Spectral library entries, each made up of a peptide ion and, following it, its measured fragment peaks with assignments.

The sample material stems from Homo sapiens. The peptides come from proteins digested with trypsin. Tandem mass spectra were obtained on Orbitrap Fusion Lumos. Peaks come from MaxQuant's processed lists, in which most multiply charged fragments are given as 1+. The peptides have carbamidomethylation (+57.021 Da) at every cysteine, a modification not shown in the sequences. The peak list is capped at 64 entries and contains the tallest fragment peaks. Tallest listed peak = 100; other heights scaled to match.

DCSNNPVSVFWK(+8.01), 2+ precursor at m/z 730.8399
120.08 / 12 F immonium
129.10 / 6
133.06 / 12
136.08 / 8
137.12 / 9 y1-H2O
155.13 / 16 y1
157.13 / 8
159.09 / 6 W immonium
173.13 / 19
187.14 / 10
197.13 / 6
201.12 / 17
211.09 / 7
212.15 / 7
215.14 / 6
227.10 / 10
228.13 / 9
244.09 / 6
248.07 / 6 a2
272.09 / 8
276.07 / 19 b2
285.14 / 6
285.16 / 8
313.20 / 14
315.15 / 7
341.21 / 19 y2
396.20 / 6
401.24 / 13
414.21 / 8
488.27 / 38 y3
524.28 / 7
542.20 / 8
574.16 / 12 b5-NH3
587.34 / 7 y4
591.18 / 8 b5
659.01 / 6
674.38 / 23 y5
701.39 / 17
709.34 / 16
709.90 / 16
721.87 / 14
770.38 / 16
862.45 / 7
870.50 / 100 y7
875.53 / 11
893.52 / 33
962.56 / 19
984.54 / 18 y8
999.49 / 6
1036.52 / 6
1047.55 / 57
1098.58 / 16 y9
1146.61 / 15
1168.61 / 6
1185.62 / 48 y10
1205.65 / 6
1351.66 / 9
1443.77 / 13
1460.79 / 80
1911.93 / 12
1917.96 / 12
1981.96 / 27
2081.02 / 15
2307.12 / 32
Reliability: secure

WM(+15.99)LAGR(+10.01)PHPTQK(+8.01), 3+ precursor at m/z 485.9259
129.10 / 3
130.07 / 2
132.08 / 9
136.08 / 2
137.10 / 3
137.12 / 11 y1-H2O
149.07 / 3
155.13 / 4 y1
157.13 / 4
159.09 / 34 W immonium
170.06 / 28
185.13 / 6
213.15 / 9
233.13 / 2
235.14 / 3
242.13 / 2
248.03 / 5
253.10 / 30
265.18 / 3 y2-H2O
266.16 / 5 y2-NH3
270.09 / 6
270.12 / 3 b2-CH4SO
273.16 / 4
283.19 / 5 y2
315.09 / 3
317.10 / 3
334.12 / 12 b2
358.14 / 3
364.67 / 6
373.68 / 30
384.20 / 9
446.27 / 11
463.28 / 3 y4-H2O
475.76 / 4
479.58 / 3
479.73 / 2 b8-NH3^2+
481.29 / 14 y4
537.78 / 4
580.82 / 2
622.34 / 4
642.37 / 10
642.81 / 3 b11-NH3^2+
715.40 / 3 y6
725.41 / 3
786.41 / 39
789.41 / 7
822.46 / 2
938.53 / 7 y8
968.53 / 3
1009.57 / 36 y9
1104.64 / 11 y10-H2O
1122.65 / 100 y10
1187.67 / 7
1205.69 / 28 y11-CH4SO
1220.62 / 5
1252.67 / 6
1269.69 / 67 y11
1307.67 / 16
1356.72 / 7
1374.74 / 74
1391.77 / 14
1421.72 / 5
1438.74 / 57
1455.78 / 74
Reliability: secure

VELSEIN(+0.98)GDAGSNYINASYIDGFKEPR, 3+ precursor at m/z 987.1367
136.08 / 1 Y immonium
159.09 / 3
178.26 / 2
199.07 / 1 int SE-H2O
201.12 / 10 a2
206.97 / 1
213.16 / 1
217.08 / 3 int SE
229.12 / 23 b2
272.17 / 15 y2
291.37 / 1
298.14 / 2
312.16 / 5 int ELS-H2O
330.17 / 5 int ELS
342.20 / 5 b3
395.92 / 1
401.21 / 2 y3
407.73 / 1
411.22 / 3 b4-H2O
427.18 / 5
429.23 / 1 b4
441.20 / 1
445.19 / 1 int SEIN(+0.98)
459.21 / 2 int ELSE
461.29 / 1
529.31 / 3 y4
538.27 / 1
540.27 / 6 b5-H2O
544.29 / 2
558.28 / 7 b5
720.33 / 2
733.40 / 18 y6
780.28 / 3
848.43 / 7 y7
887.74 / 2
893.93 / 2
961.51 / 5 y8
1124.57 / 3 y9
1184.63 / 44
1193.56 / 3
1198.58 / 2
1211.60 / 16 y10
1275.47 / 2
1282.64 / 8 y11
1311.08 / 1
1358.14 / 2
1366.15 / 4 y25^2+
1396.68 / 26 y12
1461.54 / 6
1462.56 / 2
1509.77 / 6 y13
1510.75 / 3
1776.67 / 5
1930.93 / 11 y17
2001.97 / 18 y18
2116.99 / 5 y19
2174.01 / 31 y20
2271.02 / 11 y21-H2O
2289.04 / 100 y21
2402.12 / 40 y22
2531.16 / 13 y23
2618.20 / 27 y24
Reliability: probable

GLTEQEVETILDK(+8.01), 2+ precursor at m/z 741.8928
120.08 / 6
136.08 / 6
143.12 / 19 a2
155.13 / 9 y1
171.11 / 15 b2
183.15 / 5
203.10 / 7 int TE-CO
213.09 / 4 int TE-H2O
231.10 / 20 int TE
240.10 / 4 int EQ-H2O
254.15 / 14 b3-H2O
258.11 / 6 int EQ
270.15 / 20 y2
272.16 / 17 b3
299.06 / 4
300.17 / 6
345.21 / 13
358.18 / 8
359.16 / 9 int TEQ
369.14 / 4
383.19 / 18 b4-H2O
383.24 / 26 y3
488.20 / 6 int TEQE
496.32 / 10 y4
504.79 / 9
511.25 / 5 b5-H2O
529.26 / 4 b5
532.79 / 10 y9-H2O^2+
597.37 / 21 y5
640.29 / 4 b6-H2O
658.30 / 7 b6
723.88 / 8
726.41 / 46 y6
757.37 / 7 b7
798.43 / 19
824.48 / 4
825.48 / 65 y7
936.52 / 6 y8-H2O
951.48 / 9
954.52 / 76 y8
1002.50 / 6
1008.57 / 17
1054.53 / 18
1065.55 / 32 y9-NH3
1082.58 / 100 y9
1119.57 / 5
1168.64 / 6
1176.58 / 5
1183.57 / 11
1193.62 / 6 y10-H2O
1211.63 / 44 y10
1218.64 / 7
1248.61 / 6
1294.66 / 24 y11-H2O
1312.67 / 58 y11
1447.75 / 11
1464.76 / 56
1482.52 / 5
1482.78 / 32 precursor
1602.72 / 8
1749.79 / 35
1848.86 / 20
1947.93 / 18
2096.00 / 4
Reliability: secure

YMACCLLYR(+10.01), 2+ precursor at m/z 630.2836
136.08 / 10 Y immonium
185.13 / 3 y1
219.11 / 21
232.08 / 2 int AC
267.12 / 35 a2
295.11 / 14 b2
348.19 / 6 y2
366.15 / 3 b3
461.27 / 5 y3
574.36 / 5 y4
734.39 / 17 y5
894.42 / 32 y6
964.46 / 3
965.46 / 100 y7
1096.50 / 17 y8
1258.66 / 4
1259.56 / 1 precursor
Reliability: secure